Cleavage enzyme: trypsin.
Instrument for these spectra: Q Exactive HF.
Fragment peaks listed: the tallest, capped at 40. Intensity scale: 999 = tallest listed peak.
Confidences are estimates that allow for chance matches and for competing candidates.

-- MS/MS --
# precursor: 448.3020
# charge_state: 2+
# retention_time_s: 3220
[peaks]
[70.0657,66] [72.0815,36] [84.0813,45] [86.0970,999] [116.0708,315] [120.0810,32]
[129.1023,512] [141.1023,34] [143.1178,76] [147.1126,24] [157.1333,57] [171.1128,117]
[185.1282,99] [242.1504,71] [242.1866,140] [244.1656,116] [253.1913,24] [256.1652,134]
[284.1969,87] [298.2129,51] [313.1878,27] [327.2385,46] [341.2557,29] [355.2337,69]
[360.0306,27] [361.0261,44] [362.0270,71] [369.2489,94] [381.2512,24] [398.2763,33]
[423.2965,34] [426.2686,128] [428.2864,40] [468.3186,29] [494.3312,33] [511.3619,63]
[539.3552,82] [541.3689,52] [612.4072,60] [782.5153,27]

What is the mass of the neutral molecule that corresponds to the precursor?
First m/z − 1.00728, then × 2: 894.589 Da.

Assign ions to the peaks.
[(116.0708, "y1"), (244.1656, "y2"), (428.2864, "y4"), (541.3689, "y5"), (612.4072, "y6"), (782.5153, "y8"), (171.1128, "b2"), (284.1969, "b3"), (355.2337, "b4"), (468.3186, "b5"), (539.3552, "b6"), (143.1178, "a2"), (327.2385, "a4"), (511.3619, "a6"), (157.1333, "internal LA-CO"), (185.1282, "internal LA"), (242.1504, "internal GLA"), (242.1866, "internal LK"), (256.1652, "internal ALA"), (298.2129, "internal LAL"), (369.2489, "internal LALA"), (70.0657, "P immonium"), (84.0813, "K-NH3 immonium"), (86.0970, "L/I immonium")]

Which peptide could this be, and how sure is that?
LGLALALKP
Est. probability: 99%

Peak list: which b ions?
b2, b3, b4, b5 and b6.

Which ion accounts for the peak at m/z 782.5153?
The peak at m/z 782.5153 is y8: the last 8 residues (GLALALKP), charge 1+.

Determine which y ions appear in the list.
y1, y2, y4, y5, y6 and y8.

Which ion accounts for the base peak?
m/z 86.0970 is assigned as L/I immonium, that is, the immonium ion of leucine or isoleucine.